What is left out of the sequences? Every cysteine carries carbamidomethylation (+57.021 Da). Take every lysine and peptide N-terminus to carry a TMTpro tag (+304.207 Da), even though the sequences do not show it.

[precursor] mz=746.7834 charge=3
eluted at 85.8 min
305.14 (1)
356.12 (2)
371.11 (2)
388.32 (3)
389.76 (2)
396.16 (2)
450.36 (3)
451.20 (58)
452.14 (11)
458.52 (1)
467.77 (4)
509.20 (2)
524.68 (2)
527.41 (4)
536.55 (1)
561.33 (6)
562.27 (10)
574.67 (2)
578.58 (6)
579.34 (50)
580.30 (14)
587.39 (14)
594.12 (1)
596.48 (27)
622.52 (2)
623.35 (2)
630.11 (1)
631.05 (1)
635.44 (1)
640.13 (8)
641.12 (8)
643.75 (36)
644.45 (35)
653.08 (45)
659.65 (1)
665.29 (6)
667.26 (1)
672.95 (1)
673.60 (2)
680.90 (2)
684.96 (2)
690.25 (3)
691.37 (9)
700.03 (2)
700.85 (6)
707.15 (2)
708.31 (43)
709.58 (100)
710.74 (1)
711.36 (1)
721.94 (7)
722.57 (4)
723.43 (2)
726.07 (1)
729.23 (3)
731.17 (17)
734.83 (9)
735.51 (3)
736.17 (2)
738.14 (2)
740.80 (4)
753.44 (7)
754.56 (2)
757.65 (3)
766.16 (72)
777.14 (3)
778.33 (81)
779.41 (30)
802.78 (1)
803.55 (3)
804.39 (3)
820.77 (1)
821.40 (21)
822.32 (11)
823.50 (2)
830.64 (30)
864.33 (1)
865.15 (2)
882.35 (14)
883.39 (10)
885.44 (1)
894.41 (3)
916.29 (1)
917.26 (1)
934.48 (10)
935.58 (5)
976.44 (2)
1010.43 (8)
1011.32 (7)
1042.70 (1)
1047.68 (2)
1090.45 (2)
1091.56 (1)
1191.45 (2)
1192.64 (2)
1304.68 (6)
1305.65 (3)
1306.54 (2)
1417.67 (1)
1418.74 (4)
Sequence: AFAAIPTNTLLLEQK (prob. 0.99)
Modified residues: only the fixed ones | Molecular formula: C91[13C]14H174N20[15N]4O28 | Error: +0.1 ppm | Intensity explained: 76% | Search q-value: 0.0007 | Protein match: Muscular LMNA-interacting protein (MLIP, Q5VWP3) | Residues: 749-763 | Protein's organism: Homo sapiens | Order taken from the database: A1-A4, P6-N8
Ion assignments: 451.20 y1 | 579.34 y2 | 708.31 y3 | 821.40 y4 | 934.48 y5 | 467.77 y5 2+ | 574.67 y7 2+ | 731.17 y10 2+ | 665.29 b4 | 778.33 b5 | 596.48 b9 2+ | 1304.68 b10 | 653.08 b10 2+ | 709.58 b11 2+ | 766.16 b12 2+ | 830.64 b13 2+ | 894.41 b14 2+ | 561.33 y2-H2O | 562.27 y2-NH3 | 690.25 y3-H2O | 691.37 y3-NH3 | 721.94 y10-H2O 2+ | 587.39 b9-H2O 2+ | 643.75 b10-H2O 2+ | 452.14 y1 M+1 | 580.30 y2 M+1 | 779.41 b5 M+1 | 822.32 y4 M+1 | 935.58 y5 M+1 | 1305.65 b10 M+1

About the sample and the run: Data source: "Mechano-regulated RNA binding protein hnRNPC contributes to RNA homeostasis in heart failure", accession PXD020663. The sample material stems from Homo sapiens. The protease used was trypsin. Instrument: Orbitrap Fusion Lumos, CID. MS2 resolution: low (0.5 m/z tolerance).